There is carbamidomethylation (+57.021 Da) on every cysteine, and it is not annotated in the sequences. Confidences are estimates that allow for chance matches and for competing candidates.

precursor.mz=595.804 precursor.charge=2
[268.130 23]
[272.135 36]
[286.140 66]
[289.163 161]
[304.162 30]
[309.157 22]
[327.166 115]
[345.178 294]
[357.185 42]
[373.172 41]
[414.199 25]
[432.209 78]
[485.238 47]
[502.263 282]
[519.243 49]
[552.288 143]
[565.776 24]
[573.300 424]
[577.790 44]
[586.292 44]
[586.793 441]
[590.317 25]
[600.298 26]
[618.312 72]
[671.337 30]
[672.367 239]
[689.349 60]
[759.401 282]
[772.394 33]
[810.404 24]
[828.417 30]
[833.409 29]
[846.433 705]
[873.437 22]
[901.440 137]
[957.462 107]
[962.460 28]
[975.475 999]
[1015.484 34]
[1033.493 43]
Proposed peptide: SKESSVAPTER 99%
Elemental formula: C48H83N15O20
Calculated monoisotopic mass: 1189.5939 Da
Backbone bonds with an ion: 8 of 10
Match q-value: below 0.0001
Source protein: Type VI secretion system contractile sheath small subunit (tssB, A0A4Y6B727)
Organism: Myxococcus xanthus
Order taken from the database: P8-T9, E10-R11
Identified fragments:
304.162  y2
327.166  b3-H2O
345.178  b3
414.199  b4-H2O
432.209  b4
485.238  y4-NH3
502.263  y4
519.243  b5
552.288  y10^2+
573.300  y5
590.317  a6
600.298  b6-H2O
618.312  b6
671.337  b7-H2O
672.367  y6
689.349  b7
759.401  y7
828.417  y8-H2O
846.433  y8
957.462  y9-H2O
975.475  y9
Likely co-fragmented peptide: RAEQSSLENR, charge 2, m/z 595.30; its peaks: y2 289.163, b7 772.394, y7 833.409, b8 901.440, y8 962.460, b9 1015.484, y9 1033.493

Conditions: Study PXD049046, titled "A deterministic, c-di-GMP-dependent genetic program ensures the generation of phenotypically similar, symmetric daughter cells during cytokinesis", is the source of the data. Biological source: Myxococcus xanthus. Recorded for this sample: material: cells; treatment: biotin 100 µM and cephalexin 35 µg/ml; time: 4 h; medium: 1% CTT liquid medium; extract: streptavidin enrichment of biotinylated proteins, on-bead tryptic digest. The proteins underwent trypsin digestion. For these measurements the instrument was Orbitrap Exploris 480 and fragmentation was done by HCD.